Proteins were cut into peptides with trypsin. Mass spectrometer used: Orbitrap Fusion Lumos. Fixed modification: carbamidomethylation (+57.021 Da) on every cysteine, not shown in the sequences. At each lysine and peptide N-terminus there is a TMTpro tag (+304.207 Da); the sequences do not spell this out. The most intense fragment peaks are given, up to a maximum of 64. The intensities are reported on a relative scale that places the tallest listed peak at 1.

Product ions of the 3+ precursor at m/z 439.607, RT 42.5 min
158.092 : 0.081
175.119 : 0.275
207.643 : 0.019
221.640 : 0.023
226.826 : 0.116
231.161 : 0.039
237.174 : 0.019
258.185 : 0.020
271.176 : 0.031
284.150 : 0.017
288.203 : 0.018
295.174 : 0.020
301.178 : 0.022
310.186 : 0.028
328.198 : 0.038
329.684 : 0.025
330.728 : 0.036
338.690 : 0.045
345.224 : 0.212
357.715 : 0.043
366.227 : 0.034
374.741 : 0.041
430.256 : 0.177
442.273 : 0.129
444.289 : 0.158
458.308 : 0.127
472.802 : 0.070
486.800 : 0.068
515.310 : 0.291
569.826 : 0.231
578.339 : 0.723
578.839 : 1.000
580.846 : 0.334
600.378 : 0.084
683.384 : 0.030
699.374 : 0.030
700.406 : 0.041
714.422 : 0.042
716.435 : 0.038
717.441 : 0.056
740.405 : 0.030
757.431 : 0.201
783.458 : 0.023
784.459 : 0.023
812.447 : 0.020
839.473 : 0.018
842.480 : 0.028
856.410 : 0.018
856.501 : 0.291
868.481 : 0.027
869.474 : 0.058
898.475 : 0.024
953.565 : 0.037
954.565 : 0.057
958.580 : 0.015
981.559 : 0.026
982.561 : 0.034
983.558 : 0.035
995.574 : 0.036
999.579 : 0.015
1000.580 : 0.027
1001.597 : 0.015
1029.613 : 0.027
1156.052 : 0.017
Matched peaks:
175.119 y1
288.203 y2
345.224 y3
458.308 y4
700.406 y6
757.431 y7
856.501 y8
231.161 b1++
366.227 b4++
430.256 b5++
486.800 b6++
1029.613 b7
515.310 b7++
158.092 y1-NH3
271.176 y2-NH3
328.198 y3-NH3
683.384 y6-NH3
740.405 y7-NH3
839.473 y8-NH3
600.378 b3-NH3
714.422 b4-NH3
357.715 b4-NH3++
842.480 b5-NH3
Proposed sequence: RVGNQLGLR [99%]
Mods: only the fixed ones | Bonds covered: 8 of 8 | Neutral mass: 1315.799 Da | Order taken from the database: none